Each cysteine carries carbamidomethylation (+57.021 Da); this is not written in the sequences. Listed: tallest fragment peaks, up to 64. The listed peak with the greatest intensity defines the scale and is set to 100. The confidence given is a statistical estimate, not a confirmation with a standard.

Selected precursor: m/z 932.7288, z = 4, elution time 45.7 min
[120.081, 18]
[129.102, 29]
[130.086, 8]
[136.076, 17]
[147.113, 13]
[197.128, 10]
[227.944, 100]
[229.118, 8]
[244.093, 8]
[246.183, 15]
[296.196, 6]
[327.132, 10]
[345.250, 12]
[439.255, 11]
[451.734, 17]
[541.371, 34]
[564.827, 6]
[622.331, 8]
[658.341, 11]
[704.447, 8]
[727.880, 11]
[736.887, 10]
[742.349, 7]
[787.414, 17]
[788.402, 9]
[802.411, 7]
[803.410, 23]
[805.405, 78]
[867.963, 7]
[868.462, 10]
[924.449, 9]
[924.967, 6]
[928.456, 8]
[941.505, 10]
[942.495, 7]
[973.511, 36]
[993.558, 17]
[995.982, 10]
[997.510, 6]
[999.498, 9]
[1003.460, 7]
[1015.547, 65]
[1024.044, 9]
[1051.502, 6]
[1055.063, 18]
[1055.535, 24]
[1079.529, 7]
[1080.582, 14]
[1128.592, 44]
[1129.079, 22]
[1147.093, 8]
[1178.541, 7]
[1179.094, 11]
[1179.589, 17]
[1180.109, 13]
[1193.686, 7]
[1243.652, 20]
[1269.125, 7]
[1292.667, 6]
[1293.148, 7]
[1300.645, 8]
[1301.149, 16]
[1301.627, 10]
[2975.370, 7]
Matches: {"KLGTEEFPLIDQTFYPNHKEM[Oxidation]LSSTTYPVVVK": 0.99}
Modifications: oxidation on M21; Chemical formula: C171H263N39O52S; Precursor error: +0.2 ppm; Intensity explained: 66%; Backbone bonds with an ion: 19 of 31; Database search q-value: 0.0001; Neutral mass: 3726.886 Da; Order taken from the database: K1-E6, F14-Y15, H18-M21, S24-T26, P28-V29
Ion assignments: 805.405 b7, 1015.547 b9, 1128.592 y19++, 973.511 y17++, 541.371 y5, 129.102 y1-H2O, 1243.652 b11, 120.081 immonium F, 451.734 b8++, 136.076 immonium Y, 787.414 b7-H2O, 1179.589 y20++ isotope, 993.558 y9, 1301.149 y22++ isotope, 246.183 y2, 1080.582 y10, 147.113 y1, 345.250 y3, 439.255 int. PLID, 658.341 b6, 727.880 b13-H2O++, 1179.094 y20++, 868.462 y15++ isotope, 941.505 y17-CH4SO++, 197.128 int. PV, 736.887 b13++, 1300.645 y22++, 622.331 b11++, 928.456 precursor-NH3++++, 130.086 y1-NH3, 229.118 int. ID, 704.447 y6, 1147.093 y20-CH4SO++, 244.093 int. DQ, 867.963 y15++, 1193.686 y11, 924.967 y16++, 296.196 int. PVV, 997.510 b17++, 564.827 b10++

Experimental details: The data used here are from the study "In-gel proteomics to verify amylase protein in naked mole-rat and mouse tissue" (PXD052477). Organisms in this study: Mus musculus and Heterocephalus glaber. Sample conditions: extract: in-gel tryptic digest. The sample was digested using trypsin. Spectra were acquired by HCD fragmentation; the instrument was Orbitrap Exploris 480.